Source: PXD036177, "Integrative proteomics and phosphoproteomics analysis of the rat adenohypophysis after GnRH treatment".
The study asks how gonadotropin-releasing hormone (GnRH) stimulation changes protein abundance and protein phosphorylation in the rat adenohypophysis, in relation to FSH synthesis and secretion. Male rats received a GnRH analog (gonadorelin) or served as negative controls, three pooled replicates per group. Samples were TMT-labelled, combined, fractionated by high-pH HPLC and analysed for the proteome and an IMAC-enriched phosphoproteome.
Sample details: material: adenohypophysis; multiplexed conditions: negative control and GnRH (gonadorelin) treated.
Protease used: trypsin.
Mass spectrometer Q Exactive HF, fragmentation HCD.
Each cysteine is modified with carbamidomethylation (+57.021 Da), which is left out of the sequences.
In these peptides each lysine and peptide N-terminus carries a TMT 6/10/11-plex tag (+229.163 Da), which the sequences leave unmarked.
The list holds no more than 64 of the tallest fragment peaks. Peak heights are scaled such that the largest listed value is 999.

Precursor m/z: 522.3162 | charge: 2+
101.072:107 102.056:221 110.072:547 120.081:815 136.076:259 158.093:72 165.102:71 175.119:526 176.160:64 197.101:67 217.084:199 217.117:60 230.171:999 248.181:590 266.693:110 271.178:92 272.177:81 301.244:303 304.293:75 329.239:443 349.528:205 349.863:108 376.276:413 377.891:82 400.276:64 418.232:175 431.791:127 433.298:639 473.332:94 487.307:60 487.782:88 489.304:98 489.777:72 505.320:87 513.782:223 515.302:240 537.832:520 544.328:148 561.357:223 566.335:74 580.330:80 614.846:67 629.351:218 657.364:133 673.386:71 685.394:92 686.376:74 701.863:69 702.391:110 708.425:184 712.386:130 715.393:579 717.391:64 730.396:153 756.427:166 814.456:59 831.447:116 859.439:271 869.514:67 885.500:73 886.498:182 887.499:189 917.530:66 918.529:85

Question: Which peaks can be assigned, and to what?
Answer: 158.093 y(1)-NH3, 175.119 y(1), 230.171 tag ion, 271.178 y(2)-NH3, 301.244 a(1), 329.239 b(1), 657.364 b(4), 715.393 y(6), 756.427 b(5), 869.514 b(6)

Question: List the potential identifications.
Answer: VPCAVLR, probable, 85%; or other, unlikely, 15%

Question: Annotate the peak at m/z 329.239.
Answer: Ion b(1) is the peak at m/z 329.239: the first residue (V), charge 1+.